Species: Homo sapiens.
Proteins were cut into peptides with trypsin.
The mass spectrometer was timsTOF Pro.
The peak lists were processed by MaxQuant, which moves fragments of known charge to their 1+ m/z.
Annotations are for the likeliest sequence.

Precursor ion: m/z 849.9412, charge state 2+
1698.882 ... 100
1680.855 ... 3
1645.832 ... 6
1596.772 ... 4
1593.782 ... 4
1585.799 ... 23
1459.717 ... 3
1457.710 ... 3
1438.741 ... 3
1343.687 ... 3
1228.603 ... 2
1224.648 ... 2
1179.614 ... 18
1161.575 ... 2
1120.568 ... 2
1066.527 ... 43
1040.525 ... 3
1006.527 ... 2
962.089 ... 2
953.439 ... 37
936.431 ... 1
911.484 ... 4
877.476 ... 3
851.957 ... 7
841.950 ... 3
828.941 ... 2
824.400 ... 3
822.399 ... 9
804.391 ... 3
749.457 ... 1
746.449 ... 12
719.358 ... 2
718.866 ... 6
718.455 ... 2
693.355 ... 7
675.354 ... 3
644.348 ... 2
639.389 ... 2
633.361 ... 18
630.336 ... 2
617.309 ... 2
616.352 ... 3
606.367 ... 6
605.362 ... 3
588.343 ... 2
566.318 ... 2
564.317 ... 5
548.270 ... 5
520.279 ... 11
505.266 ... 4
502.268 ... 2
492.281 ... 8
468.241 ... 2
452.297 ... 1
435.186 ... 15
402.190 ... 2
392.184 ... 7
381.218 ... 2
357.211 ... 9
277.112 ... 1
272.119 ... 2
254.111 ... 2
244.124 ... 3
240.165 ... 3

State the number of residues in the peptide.
Length: 13 residues.

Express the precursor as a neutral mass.
Take the m/z, subtract 1.00728, multiply what remains by 2, and you get 1697.868 Da.

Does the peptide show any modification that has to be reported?
Modifications to report: none.

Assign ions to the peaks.
357.211 b3, 392.184 internal DYL, 492.281 a4, 502.268 b4-H2O, 505.266 internal DYLL, 520.279 b4, 564.317 y4, 633.361 b5, 675.354 y5-H2O, 693.355 y5, 718.455 a6, 746.449 b6, 804.391 y6-H2O, 822.399 y6, 877.476 b7, 936.431 y7-NH3, 953.439 y7, 1006.527 b8, 1066.527 y8, 1179.614 y9, 1457.710 y11, 1585.799 y12, 1698.882 parent

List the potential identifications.
IKDYLLMEEEFIR
Reliability: 0.99

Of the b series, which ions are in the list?
b3, b4, b5, b6, b7 and b8.